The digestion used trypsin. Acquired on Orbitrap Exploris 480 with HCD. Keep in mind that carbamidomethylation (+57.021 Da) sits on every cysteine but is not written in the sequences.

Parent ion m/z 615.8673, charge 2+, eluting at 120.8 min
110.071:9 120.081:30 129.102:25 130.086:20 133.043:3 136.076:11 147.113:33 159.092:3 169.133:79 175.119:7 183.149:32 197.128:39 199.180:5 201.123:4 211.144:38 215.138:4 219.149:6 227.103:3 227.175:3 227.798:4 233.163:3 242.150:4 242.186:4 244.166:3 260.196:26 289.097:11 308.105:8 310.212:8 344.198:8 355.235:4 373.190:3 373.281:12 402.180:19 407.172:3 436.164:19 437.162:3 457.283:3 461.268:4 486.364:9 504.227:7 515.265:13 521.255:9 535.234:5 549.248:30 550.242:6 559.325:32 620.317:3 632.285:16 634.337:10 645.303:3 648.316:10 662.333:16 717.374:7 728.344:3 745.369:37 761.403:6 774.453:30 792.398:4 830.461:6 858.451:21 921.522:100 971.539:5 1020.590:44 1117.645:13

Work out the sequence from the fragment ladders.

From precursor m/z 615.8673 and charge 2+, the neutral mass comes to 1229.720 Da.

Stepping through the y ions from the C-terminus, beginning from water plus a proton (19.018):
y1 147.113: +128.095 = K
y2 260.196: +113.083 = L/I
y3 373.281: +113.085 = L/I
y4 486.364: +113.083 = L/I
y6 774.453: +288.089 = a gap (could be C(+57.02) + Q, in either order)
y7 921.522: +147.069 = F
y8 1020.590: +99.068 = V
y9 1117.645: +97.055 = P
From the last y ion to the whole peptide (MH+): 113.08 = L/I

Reading from the N-terminal end, the b series starts at a proton (1.007):
b2 211.144: +210.137 = a gap (could be L/I + P, in either order)
b3 310.212: +99.068 = V
b4 457.283: +147.071 = F
b6 745.369: +288.086 = a gap (could be C(+57.02) + Q, in either order)
b7 858.451: +113.082 = L/I
b8 971.539: +113.088 = L/I
Gap from the last b ion to MH+ - H2O: 241.18 = a gap (could be K + L/I, in either order)

Sequence with mass gaps: LPVF(288.086 Da)LLLK. Any L could be I.

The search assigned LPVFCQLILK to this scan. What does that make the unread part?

Gap 288.086 -> C[+57.0215]Q (288.089)
Peptide mass: 1229.721 Da (calculated).

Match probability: 99%
Fragment ions:
ion	m/z
y1	147.113
y2	260.196
y3	373.281
y4	486.364
y6	774.453
y7	921.522
y7^2	461.268
y8	1020.590
y9	1117.645
y9^2	559.325
b2	211.144
b3	310.212
b4	457.283
b6	745.369
b7	858.451
b8	971.539
y1-H2O	129.102
y1-NH3	130.086
y2-H2O	242.186
b6-NH3	728.344
a2	183.149
a6	717.374
a7	830.461
int(PV-CO)	169.133
int(PV)	197.128
int(LI-CO)	199.180
int(LI)	227.175
int(QL)	242.150
int(CQ)	289.097
int(FC)	308.105
int(PVF)	344.198
int(QLI)	355.235
int(CQL)	402.180
int(VFC)	407.172
int(FCQ)	436.164
int(PVFC)	504.227
int(CQLI)	515.265
int(VFCQ)	535.234
int(FCQL)	549.248
int(PVFCQ)	632.285
immonium F	120.081
immonium C(cam)	133.043